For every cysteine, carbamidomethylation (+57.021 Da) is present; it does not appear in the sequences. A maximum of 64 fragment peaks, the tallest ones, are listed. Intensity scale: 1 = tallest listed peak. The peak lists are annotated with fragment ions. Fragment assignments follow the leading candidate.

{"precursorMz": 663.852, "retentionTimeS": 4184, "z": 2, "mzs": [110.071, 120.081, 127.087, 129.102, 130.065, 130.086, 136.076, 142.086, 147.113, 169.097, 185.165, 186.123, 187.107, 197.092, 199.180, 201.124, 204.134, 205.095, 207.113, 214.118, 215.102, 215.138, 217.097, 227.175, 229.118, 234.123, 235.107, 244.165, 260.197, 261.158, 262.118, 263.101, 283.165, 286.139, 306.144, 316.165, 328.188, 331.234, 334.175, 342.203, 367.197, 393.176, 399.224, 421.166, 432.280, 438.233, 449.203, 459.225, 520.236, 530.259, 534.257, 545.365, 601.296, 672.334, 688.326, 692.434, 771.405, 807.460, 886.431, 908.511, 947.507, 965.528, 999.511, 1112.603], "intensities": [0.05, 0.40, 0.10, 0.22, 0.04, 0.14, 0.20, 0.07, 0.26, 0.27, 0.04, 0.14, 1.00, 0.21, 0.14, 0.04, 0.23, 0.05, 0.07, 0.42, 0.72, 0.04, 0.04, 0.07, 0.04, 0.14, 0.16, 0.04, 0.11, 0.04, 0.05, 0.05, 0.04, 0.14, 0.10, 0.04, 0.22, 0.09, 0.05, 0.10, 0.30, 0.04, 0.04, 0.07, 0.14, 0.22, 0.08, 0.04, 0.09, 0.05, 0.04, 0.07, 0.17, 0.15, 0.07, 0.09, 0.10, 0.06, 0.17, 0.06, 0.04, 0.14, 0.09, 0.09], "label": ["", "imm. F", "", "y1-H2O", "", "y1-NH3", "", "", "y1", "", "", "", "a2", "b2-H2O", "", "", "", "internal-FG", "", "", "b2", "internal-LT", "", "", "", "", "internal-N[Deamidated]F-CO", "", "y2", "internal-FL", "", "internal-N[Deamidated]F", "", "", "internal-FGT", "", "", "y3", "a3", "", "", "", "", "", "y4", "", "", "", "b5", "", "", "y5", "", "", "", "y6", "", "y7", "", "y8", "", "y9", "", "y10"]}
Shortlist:
  VN[Deamidated]FGTDFLTAIK	0.98
Mods: deamidation on N2
Chemical formula: C62H95N13O19
Share of listed intensity explained: 50%
Species: Homo sapiens
Observed mass: 1325.689 Da
Probable co-eluting peptide: DVLLDVAYAYGK (2+, m/z 663.85): y2 (204.134) | b3 (328.188) | y3 (367.197) | y4 (438.233) | y5 (601.296) | y6 (672.334) | y7 (771.405) | y8 (886.431) | y9 (999.511)

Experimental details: Derived from Homo sapiens. The sample: strain: SW480; material: colon carcinoma cells; treatment: KP1537; extract: cytoplasmic fraction; method: shotgun LC-MS/MS, Q Exactive. Proteolysis: trypsin. Peptide fragmentation: HCD.